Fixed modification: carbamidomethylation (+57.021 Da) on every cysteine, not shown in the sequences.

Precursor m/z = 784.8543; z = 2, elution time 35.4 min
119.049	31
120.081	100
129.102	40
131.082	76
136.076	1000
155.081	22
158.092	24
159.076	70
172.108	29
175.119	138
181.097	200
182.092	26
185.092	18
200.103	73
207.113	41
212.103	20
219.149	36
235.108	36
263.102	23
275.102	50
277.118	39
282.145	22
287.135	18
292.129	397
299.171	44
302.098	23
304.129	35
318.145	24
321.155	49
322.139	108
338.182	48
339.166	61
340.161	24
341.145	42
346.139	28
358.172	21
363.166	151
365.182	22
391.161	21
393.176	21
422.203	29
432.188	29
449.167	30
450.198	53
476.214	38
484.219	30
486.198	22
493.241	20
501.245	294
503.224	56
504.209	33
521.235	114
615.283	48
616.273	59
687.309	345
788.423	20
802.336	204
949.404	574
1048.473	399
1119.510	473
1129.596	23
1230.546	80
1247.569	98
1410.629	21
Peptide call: SAYQAVFDADYYR
Assignment confidence: secure, 99%
Monoisotopic mass: 1567.6943 Da
Error: -0.2 ppm
Intensity explained: 86%
Cleavages seen: 11 of 12
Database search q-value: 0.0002
Precursor neutral mass: 1567.694 Da
Stretches of unproven order: S1-A2
Explained peaks: 120.081 = Imm-F | 131.082 = a(2) | 136.076 = Imm-Y | 158.092 = y(1)-NH3 | 159.076 = b(2) | 172.108 = int. QA-CO | 175.119 = y(1) | 200.103 = int. QA | 207.113 = int. AY-CO | 235.108 = int. AY | 263.102 = int. FD | 292.129 = int. YQ | 299.171 = int. QAV | 302.098 = int. DAD | 304.129 = b(3)-H2O | 321.155 = y(2)-NH3 | 322.139 = b(3) | 338.182 = y(2) | 363.166 = int. AYQ | 422.203 = a(4) | 432.188 = b(4)-H2O | 449.167 = int. FDAD | 450.198 = b(4) | 484.219 = y(3)-NH3 | 493.241 = a(5) | 501.245 = y(3) | 503.224 = b(5)-H2O | 504.209 = b(5)-NH3 | 521.235 = b(5) | 615.283 = y(10)-H2O^2 | 616.273 = y(4) | 687.309 = y(5) | 802.336 = y(6) | 949.404 = y(7) | 1048.473 = y(8) | 1119.510 = y(9) | 1230.546 = y(10)-NH3 | 1247.569 = y(10) | 1410.629 = y(11)

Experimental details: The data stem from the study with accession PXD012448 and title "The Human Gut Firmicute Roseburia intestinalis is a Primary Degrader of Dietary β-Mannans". Sampled organism(s): Roseburia intestinalis L1-82. Conditions of this sample: strain: L1-82; genome: PRJNA30005; medium: YCFA with 0.5% acetylated galactoglucomannan; time: mid-exponential phase. Proteins were cut into peptides with trypsin. These are HCD spectra acquired on Q Exactive.